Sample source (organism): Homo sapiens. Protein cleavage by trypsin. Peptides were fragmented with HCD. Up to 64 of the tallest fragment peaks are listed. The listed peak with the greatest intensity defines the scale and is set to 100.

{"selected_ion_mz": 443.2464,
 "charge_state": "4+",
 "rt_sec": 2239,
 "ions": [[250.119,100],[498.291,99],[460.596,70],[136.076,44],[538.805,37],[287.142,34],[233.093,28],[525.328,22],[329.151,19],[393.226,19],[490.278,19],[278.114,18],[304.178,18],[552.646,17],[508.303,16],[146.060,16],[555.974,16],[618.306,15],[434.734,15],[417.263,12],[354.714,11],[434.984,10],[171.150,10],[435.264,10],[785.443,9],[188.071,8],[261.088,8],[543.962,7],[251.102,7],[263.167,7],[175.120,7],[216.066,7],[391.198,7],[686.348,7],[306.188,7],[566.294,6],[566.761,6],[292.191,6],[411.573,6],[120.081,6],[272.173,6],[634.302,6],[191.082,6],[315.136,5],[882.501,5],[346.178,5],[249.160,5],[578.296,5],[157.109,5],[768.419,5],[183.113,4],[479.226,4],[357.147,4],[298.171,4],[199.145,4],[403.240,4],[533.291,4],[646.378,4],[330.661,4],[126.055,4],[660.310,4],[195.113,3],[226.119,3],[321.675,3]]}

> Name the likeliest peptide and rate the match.
NYLFRPPPPYPRPR - 99%

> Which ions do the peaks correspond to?
250.119: a2 | 498.291: y12^3 | 460.596: y11^3 | 136.076: imm(Y) | 538.805: y9^2 | 525.328: y4 | 393.226: y6^2 | 490.278: y8^2 | 278.114: b2 | 304.178: int FR | 552.646: y13^3 | 508.303: y4-NH3 | 417.263: int LFR | 785.443: y6 | 261.088: b2-NH3 | 263.167: y4^2 | 175.120: y1 | 391.198: b3 | 411.573: y10^3 | 120.081: imm(F) | 272.173: y2 | 882.501: y7 | 157.109: y1-H2O | 768.419: y6-NH3 | 195.113: int PP